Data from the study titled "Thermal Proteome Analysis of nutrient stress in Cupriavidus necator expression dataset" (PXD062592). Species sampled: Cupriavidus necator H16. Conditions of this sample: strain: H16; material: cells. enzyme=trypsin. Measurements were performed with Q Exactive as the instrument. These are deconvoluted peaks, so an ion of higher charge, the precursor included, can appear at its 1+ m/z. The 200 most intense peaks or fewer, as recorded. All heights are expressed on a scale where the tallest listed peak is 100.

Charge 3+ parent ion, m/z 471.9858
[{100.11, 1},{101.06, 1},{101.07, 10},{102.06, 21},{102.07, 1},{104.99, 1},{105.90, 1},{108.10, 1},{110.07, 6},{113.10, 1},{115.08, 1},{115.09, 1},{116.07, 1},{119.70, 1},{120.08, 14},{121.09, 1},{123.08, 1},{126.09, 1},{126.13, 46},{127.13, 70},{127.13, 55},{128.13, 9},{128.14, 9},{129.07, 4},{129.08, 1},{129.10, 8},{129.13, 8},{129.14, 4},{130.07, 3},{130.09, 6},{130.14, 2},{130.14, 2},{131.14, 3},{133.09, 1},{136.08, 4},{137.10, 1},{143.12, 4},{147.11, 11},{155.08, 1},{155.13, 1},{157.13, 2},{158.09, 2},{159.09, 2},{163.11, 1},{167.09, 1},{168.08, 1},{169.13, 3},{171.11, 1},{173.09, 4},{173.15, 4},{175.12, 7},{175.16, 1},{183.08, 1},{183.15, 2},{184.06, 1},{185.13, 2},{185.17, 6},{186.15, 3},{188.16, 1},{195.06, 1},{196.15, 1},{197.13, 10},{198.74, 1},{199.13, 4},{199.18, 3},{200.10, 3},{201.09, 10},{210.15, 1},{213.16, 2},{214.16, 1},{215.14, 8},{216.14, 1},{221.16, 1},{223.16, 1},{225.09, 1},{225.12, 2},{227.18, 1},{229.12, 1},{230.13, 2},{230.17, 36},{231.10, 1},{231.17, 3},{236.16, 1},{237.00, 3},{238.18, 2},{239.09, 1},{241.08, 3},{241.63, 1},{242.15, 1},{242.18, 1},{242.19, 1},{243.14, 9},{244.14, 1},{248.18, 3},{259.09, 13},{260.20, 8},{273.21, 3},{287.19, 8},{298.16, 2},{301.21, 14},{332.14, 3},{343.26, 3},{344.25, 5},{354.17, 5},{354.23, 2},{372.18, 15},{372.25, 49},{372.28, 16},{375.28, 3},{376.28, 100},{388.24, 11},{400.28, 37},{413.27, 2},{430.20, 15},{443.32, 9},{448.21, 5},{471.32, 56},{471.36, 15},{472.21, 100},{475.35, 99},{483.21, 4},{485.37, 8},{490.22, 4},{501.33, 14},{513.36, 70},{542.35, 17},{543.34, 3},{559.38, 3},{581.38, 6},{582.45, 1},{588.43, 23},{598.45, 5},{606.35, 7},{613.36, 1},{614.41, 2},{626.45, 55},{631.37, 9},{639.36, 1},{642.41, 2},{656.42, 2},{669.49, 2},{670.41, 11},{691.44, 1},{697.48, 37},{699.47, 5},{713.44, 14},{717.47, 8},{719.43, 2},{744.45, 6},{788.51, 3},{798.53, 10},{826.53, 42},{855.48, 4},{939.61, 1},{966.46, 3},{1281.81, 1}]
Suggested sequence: (+229.16)-LAELGLIVK(+229.16)
Reliability: confident, 99%
Formula: C61[13C]8H122N12[15N]2O16; Error: -1.2 ppm; Matched intensity: 39%; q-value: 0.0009; Source protein: Probable extra-cytoplasmic solute receptor (H16_A3191, Q0K6V5); Species: Cupriavidus necator; Precursor neutral mass: 1412.936 Da; Order not fixed by the main ion series: A2-E3
Fragment ions: 376.28 (y1); 475.35 (y2); 127.13 (reporter); 127.13 (reporter); 126.13 (reporter); 826.53 (b6); 230.17 (cleaved tag); 588.43 (y3); 102.06 (imm E); 713.44 (b5); 798.53 (a6); 128.14 (reporter); 128.13 (reporter); 129.13 (reporter); 129.14 (reporter); 231.17 (cleaved tag isotope); 131.14 (reporter); 543.34 (b3); 343.26 (b1); 130.14 (reporter); 238.18 (y2++); 656.42 (b4); 130.14 (reporter); 939.61 (b7)